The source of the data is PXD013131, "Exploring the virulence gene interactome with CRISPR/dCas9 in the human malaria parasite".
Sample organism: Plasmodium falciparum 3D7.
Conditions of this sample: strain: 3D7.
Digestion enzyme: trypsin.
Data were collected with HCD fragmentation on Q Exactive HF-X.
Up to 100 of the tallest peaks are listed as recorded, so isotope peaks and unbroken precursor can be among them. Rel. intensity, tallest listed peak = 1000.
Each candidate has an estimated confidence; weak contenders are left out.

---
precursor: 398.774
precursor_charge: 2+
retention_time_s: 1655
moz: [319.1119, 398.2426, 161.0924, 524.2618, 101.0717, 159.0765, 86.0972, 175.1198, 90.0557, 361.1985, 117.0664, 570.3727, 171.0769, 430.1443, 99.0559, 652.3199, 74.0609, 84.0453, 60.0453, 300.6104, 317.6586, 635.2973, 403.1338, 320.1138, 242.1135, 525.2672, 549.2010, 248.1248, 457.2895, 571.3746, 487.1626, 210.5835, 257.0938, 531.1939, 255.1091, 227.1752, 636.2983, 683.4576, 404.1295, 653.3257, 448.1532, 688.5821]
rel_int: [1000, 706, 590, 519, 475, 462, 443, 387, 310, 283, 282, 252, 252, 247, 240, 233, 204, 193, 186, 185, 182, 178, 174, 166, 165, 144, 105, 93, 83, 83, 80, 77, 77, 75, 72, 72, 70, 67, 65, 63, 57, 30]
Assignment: LLLGRPK - 90%
Mods: none
Formula: C37H69N11O8
Bond coverage: 3 of 6
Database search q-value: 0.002
Source protein: Obg-like ATPase 1 (PF3D7_0722400, Q8IBM9)
Organism: Plasmodium falciparum
Residues the ladder does not order: G4-K7
Ion assignments: 86.0972 L/I immonium; 570.3727 y5; 457.2895 y4; 571.3746 y5+i; 227.1752 b2; 683.4576 y6